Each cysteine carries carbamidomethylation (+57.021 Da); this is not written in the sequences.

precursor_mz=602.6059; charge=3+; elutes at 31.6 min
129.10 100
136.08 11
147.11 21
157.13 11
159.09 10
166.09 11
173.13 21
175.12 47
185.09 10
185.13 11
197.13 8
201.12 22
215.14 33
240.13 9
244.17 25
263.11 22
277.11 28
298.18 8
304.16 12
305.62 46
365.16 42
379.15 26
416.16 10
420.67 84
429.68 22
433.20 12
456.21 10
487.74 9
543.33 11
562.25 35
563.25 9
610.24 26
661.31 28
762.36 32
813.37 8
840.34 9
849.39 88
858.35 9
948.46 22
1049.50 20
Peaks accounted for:
175.12 y1 +R
304.16 y2 +E
433.20 y3 +E
562.25 y4 +E
661.31 y5 +V
762.36 y6 +T
849.39 y7 +S
948.46 y8 +V
1049.50 y9 +T
416.16 b3 +HDY
277.11 b4++ +H
610.24 b5 +G
305.62 b5++
379.15 b6++ +F
858.35 b7 +T
429.68 b7++
840.34 b7-H2O
420.67 b7-H2O++
173.13 internal-TV-CO
201.12 internal-TV
136.08 Y immonium
Call: HDYHGFTVSTVEEER
How sure: high
Alternative assignments: none found
Calculated mass: 1804.8016 Da
Error: -3.2 ppm
Bond coverage: 12 of 14
Source protein: Persulfide dioxygenase ETHE1, mitochondrial (ETHE1, O95571)
Position in protein: 195-209
Organism: Homo sapiens
Residues whose order the peaks leave open: H1-Y3

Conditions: The sample is from Homo sapiens. The sample: clinical group: rheumatoid arthritis; material: CD14+ monocytes; treatment: tocilizumab; time: 4 months; method: LC-MS/MS Q Exactive. The method of fragmentation was HCD.